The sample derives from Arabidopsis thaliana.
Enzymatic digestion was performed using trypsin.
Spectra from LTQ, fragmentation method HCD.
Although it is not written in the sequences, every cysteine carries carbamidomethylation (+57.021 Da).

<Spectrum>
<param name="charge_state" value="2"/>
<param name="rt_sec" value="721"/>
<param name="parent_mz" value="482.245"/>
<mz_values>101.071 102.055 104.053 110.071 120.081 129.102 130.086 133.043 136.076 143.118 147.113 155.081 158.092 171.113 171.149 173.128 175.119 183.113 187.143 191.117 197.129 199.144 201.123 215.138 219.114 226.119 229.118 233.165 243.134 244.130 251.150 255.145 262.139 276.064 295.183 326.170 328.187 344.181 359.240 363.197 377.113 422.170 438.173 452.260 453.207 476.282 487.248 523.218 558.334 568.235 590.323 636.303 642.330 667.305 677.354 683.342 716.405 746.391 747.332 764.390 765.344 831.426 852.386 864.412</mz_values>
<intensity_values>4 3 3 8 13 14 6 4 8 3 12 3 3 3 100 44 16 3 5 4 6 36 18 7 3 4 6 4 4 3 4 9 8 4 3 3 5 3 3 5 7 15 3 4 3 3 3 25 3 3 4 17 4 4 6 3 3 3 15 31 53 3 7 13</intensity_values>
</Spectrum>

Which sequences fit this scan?
VVELTCDK 0.99

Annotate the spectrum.
m/z 147.113: y1
m/z 262.139: y2
m/z 422.170: y3
m/z 523.218: y4
m/z 636.303: y5
m/z 765.344: y6
m/z 864.412: y7
m/z 199.144: b2
m/z 328.187: b3
m/z 129.102: y1-18
m/z 130.086: y1-17
m/z 244.130: y2-18
m/z 747.332: y6-18
m/z 171.149: a2
m/z 187.143: int LT-28
m/z 197.129: int LT-18
m/z 201.123: int VE-28
m/z 215.138: int LT
m/z 229.118: int VE
m/z 243.134: int EL
m/z 276.064: int CD
m/z 326.170: int ELT-18
m/z 344.181: int ELT
m/z 377.113: int TCD
m/z 102.055: imm E
m/z 133.043: imm C(cam)
Apparently also in the isolation window: MDSAAQALR, charge 2, m/z 481.74; its peaks: y1 175.119, y3 359.240, y5 558.334, y7 716.405, y8 831.426